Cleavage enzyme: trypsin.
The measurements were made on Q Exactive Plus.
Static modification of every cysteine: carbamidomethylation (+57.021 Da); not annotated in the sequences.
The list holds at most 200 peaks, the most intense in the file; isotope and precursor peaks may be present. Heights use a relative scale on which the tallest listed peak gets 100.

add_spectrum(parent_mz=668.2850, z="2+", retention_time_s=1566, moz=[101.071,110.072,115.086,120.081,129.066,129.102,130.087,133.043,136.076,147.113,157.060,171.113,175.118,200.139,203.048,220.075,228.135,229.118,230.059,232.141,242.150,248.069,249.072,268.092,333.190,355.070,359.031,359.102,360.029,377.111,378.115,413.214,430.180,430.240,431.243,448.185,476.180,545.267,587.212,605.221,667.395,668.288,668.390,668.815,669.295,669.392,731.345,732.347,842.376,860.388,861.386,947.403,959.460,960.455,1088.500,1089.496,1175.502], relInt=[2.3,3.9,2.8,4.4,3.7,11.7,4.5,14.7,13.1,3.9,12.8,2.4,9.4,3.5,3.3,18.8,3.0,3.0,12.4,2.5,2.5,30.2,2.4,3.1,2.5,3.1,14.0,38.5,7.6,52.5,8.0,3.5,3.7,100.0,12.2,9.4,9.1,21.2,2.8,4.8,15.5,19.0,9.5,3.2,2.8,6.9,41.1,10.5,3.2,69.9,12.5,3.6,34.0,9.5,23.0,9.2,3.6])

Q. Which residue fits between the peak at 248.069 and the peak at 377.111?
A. Taking the difference yields 129.042, in agreement with glutamate (E), residue mass 129.043.

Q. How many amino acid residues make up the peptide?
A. Residue count: 11.

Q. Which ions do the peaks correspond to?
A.
y1 +R: 175.118
y2 +G: 232.141
y3 +T: 333.190
y4 +P: 430.240
y5 +D: 545.267
y6 +W: 731.345
y7 +E: 860.388
y8 +V: 959.460
y9 +E: 1088.500
b2 +CS: 248.069
b3 +E: 377.111
b4 +V: 476.180
b5 +E: 605.221
y4-NH3: 413.214
y7-H2O: 842.376
b2-H2O: 230.059
b3-H2O: 359.102
b5-H2O: 587.212
a1: 133.043
a2: 220.075
a4: 448.185
precursor^2: 668.288
internal EV: 229.118
b2 iso1: 249.072
b3 iso1: 378.115
y4 iso1: 431.243
y6 iso1: 732.347
y7 iso1: 861.386
y8 iso1: 960.455
y9 iso1: 1089.496

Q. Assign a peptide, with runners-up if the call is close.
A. CSEVEWDPTGR, probability 99%

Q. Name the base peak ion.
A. Ion: y4. m/z: 430.240. Corresponds to the last 4 residues (PTGR), charge 1+.

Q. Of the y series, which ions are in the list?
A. y1, y2, y3, y4, y5, y6, y7, y8 and y9.